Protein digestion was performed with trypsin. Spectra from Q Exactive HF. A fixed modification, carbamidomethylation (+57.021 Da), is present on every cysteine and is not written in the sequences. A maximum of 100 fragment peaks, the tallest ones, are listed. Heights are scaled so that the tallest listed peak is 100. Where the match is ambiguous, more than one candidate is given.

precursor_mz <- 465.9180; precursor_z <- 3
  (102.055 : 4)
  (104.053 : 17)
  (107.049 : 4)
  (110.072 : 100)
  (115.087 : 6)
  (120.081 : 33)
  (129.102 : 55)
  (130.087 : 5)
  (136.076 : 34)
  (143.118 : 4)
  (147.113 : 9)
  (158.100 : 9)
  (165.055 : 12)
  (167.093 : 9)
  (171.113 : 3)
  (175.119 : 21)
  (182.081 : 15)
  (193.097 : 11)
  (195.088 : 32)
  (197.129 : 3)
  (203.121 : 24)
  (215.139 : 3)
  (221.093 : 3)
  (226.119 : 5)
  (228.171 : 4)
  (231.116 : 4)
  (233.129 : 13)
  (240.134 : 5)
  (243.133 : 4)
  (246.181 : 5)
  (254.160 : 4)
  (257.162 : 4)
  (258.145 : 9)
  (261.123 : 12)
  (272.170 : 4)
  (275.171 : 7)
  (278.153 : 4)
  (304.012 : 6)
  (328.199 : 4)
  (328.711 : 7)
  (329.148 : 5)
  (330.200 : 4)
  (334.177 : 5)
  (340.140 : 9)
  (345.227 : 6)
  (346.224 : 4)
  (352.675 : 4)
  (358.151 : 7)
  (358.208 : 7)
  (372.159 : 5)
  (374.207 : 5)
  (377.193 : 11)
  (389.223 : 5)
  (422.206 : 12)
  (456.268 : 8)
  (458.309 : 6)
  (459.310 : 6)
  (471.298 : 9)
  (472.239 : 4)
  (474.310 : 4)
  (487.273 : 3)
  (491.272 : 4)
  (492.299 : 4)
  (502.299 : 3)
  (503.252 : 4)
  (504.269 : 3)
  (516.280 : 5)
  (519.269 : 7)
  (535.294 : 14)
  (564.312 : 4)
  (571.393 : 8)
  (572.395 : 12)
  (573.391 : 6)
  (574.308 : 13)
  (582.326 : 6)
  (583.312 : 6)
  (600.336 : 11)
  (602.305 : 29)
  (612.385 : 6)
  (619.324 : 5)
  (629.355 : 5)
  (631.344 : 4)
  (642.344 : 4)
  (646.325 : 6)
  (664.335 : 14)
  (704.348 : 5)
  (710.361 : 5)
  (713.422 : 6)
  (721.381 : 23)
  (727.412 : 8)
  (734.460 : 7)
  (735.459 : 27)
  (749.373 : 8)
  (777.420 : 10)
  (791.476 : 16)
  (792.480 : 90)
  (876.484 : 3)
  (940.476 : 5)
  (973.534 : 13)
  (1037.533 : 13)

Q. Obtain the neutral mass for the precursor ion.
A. 1394.732 Da, found by subtracting 1.00728 from the m/z and multiplying the difference by 3.

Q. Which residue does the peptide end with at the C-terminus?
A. Lysine [K].

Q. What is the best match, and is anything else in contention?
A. {"MVKPYLELM[+15.9949]QK": "secure, 99%"}

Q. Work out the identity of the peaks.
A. imm(E) (102.055), imm(M) (104.053), y1-H2O (129.102), y1-NH3 (130.087), imm(Y) (136.076), y1 (147.113), a2 (203.121), b2 (231.116), y2-H2O (257.162), y2-NH3 (258.145), y2 (275.171), y3-CH4SO (358.208), int PYL (374.207), y3 (422.206), b4 (456.268), y8-CH4SO++ (487.273), int KPYL (502.299), int PYLE (503.252), y8++ (519.269), y4 (535.294), y9-H2O++ (574.308), y9++ (583.312), y5-CH4SO (600.336), b5-NH3 (602.305), b5 (619.324), y5-H2O (646.325), y5 (664.335), y6-CH4SO (713.422), y6 (777.420), y7-CH4SO (876.484), y7 (940.476), y8-CH4SO (973.534), y8 (1037.533)